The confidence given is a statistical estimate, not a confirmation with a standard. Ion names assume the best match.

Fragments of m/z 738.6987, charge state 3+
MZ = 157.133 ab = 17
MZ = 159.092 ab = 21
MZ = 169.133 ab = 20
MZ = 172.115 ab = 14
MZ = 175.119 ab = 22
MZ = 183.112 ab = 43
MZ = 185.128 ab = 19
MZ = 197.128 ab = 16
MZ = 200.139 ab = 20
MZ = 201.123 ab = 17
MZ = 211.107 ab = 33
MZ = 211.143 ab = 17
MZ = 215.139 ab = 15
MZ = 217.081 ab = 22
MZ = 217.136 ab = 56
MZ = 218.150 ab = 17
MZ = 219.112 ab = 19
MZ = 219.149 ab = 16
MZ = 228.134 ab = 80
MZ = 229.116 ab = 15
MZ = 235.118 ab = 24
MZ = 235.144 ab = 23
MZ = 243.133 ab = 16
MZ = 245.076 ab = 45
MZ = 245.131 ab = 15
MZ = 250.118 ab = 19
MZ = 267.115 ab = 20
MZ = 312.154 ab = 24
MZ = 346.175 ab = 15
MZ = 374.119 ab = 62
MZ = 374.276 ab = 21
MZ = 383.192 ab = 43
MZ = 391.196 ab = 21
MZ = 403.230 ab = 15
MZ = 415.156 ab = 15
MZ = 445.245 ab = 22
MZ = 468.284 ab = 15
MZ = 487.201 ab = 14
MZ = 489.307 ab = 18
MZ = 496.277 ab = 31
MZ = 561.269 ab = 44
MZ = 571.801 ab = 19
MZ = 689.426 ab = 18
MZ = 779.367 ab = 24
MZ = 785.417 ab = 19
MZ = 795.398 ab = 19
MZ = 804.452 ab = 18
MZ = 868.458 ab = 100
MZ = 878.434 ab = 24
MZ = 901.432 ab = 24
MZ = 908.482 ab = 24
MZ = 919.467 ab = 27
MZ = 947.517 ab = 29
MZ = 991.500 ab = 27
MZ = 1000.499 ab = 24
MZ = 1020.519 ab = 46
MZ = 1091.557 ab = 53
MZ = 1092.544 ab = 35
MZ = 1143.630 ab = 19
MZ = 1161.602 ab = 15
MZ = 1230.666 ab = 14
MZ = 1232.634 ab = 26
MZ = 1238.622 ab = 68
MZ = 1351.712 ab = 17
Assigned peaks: 228.134 is b2+; 1238.622 is y11+; 374.119 is internal-DEE; 1091.557 is y10+; 1020.519 is y9+; 211.107 is b2-NH3+; 919.467 is y8+; 391.196 is b3+; 374.276 is y3+; 200.139 is a2+; 689.426 is y6+; 804.452 is y7+; 489.307 is y4+; 1351.712 is y12+; 487.201 is internal-DEEI
Ranking:
  LNYVDEEIFATDDTVDKVK - 99%
Modified residues: none; Molecular formula: C98H152N22O36; Precursor mass error: +0.1 ppm; Cleavages seen: 11 of 18; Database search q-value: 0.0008; Precursor neutral mass: 2213.074 Da; Order not shown by the fragments: L1-N2, V4-E7, T14-V15, K17-K19

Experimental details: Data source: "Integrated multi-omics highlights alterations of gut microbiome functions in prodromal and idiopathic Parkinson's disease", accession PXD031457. Recorded for this sample: organism: human gut metagenome; material: feces. The proteins had been digested by trypsin. Mass spectrometer: Q Exactive HF.